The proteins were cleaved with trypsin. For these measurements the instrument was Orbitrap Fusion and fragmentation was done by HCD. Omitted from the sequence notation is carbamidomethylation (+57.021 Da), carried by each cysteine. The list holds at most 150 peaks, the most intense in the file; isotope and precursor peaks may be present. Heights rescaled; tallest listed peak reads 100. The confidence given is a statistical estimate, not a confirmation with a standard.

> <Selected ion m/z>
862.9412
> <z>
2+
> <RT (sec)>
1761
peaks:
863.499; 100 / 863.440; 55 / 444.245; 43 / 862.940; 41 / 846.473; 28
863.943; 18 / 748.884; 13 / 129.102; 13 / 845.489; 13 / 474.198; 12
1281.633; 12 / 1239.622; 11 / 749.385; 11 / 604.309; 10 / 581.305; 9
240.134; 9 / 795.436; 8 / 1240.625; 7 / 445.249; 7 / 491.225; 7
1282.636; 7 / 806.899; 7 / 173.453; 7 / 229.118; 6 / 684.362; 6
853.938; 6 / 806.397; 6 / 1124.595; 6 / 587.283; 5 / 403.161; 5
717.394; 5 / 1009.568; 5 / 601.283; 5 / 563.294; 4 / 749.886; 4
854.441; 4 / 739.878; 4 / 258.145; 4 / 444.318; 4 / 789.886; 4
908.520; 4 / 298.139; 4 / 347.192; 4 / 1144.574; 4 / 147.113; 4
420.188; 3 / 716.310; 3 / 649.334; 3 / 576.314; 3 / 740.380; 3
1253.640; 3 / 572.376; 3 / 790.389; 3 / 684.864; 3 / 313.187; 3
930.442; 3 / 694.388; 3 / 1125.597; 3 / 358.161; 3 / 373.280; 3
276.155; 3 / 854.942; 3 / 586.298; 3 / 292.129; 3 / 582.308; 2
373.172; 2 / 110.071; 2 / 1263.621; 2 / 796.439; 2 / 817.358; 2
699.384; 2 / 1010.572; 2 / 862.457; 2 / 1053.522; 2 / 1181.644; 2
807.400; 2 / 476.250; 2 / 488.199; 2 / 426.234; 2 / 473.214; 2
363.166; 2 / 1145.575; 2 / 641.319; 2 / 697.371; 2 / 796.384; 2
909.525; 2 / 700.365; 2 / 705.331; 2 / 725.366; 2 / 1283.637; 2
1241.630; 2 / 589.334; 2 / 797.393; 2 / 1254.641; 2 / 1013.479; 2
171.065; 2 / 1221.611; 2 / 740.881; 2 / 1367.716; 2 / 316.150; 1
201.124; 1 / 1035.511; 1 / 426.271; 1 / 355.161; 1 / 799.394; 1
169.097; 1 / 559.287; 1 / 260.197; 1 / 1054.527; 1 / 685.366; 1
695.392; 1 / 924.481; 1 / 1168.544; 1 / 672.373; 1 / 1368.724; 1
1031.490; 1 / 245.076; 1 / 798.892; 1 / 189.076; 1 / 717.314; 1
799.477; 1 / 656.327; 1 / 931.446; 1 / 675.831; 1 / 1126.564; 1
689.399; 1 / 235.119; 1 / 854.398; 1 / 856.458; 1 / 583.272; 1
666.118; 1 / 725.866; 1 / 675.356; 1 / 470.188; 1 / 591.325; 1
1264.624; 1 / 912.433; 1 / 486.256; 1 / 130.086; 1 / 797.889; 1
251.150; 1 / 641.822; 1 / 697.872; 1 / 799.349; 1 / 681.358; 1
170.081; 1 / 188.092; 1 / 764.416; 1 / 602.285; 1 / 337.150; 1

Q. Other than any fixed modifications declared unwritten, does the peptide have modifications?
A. No reportable modification.

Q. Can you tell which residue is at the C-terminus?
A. Lysine, K.

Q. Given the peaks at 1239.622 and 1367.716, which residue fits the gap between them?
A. Difference 128.094, in line with lysine (K) (residue mass 128.095).

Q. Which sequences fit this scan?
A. IDEKDDTLTLHPAEK [very strong]

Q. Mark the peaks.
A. 147.113 y1, 276.155 y2, 347.192 y3, 444.245 y4, 581.305 y5, 694.388 y6, 795.436 y7, 908.520 y8, 1009.568 y9, 1124.595 y10, 1239.622 y11, 1367.716 y12, 684.362 y12++, 748.884 y13++, 806.397 y14++, 229.118 b2, 358.161 b3, 486.256 b4, 601.283 b5, 716.310 b6, 817.358 b7, 930.442 b8, 1031.490 b9, 1144.574 b10, 1281.633 b11, 641.319 b11++, 725.366 b13++, 789.886 b14++, 129.102 y1-H2O, 130.086 y1-NH3, 258.145 y2-H2O, 426.234 y4-H2O, 563.294 y5-H2O, 1221.611 y11-H2O, 675.356 y12-H2O++, 739.878 y13-H2O++, 583.272 b5-H2O, 799.349 b7-H2O, 912.433 b8-H2O, 1013.479 b9-H2O, 1126.564 b10-H2O, 1263.621 b11-H2O, 201.124 a2, 1253.640 a11, 853.938 precursor-H2O++, 862.940 precursor++, 169.097 int PA, 235.119 int HP, 245.076 int DE, 251.150 int LH, 298.139 int PAE, 355.161 int DEK-H2O, 373.172 int DEK, 488.199 int DEKD, 110.071 imm H, 445.249 y4 M+1, 582.308 y5 M+1, 602.285 b5 M+1, 641.822 b11++ M+1, 684.864 y12++ M+1, 685.366 y12++ M+2, 695.392 y6 M+1, 717.314 b6 M+1, 725.866 b13++ M+1, 740.380 y13-H2O++ M+1, 740.881 y13-H2O++ M+2, 749.385 y13++ M+1, 749.886 y13++ M+2, 790.389 b14++ M+1, 796.439 y7 M+1, 806.899 y14++ M+1, 807.400 y14++ M+2, 854.441 precursor-H2O++ M+1, 854.942 precursor-H2O++ M+2, 863.440 precursor++ M+1, 863.943 precursor++ M+2, 909.525 y8 M+1, 931.446 b8 M+1, 1010.572 y9 M+1, 1125.597 y10 M+1, 1145.575 b10 M+1, 1240.625 y11 M+1, 1241.630 y11 M+2, 1254.641 a11 M+1, 1264.624 b11-H2O M+1, 1282.636 b11 M+1, 1283.637 b11 M+2, 1368.724 y12 M+1

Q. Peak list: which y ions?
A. y1, y2, y3, y4, y5, y6, y7, y8, y9, y10, y11, y12, y13 and y14.

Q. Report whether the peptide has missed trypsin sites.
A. Uncut after K4; total 1.

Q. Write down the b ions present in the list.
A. b2, b3, b4, b5, b6, b7, b8, b9, b10, b11, b13 and b14.

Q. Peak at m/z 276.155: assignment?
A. What appears at m/z 276.155 is y2, namely the last 2 residues (EK), charge 1+.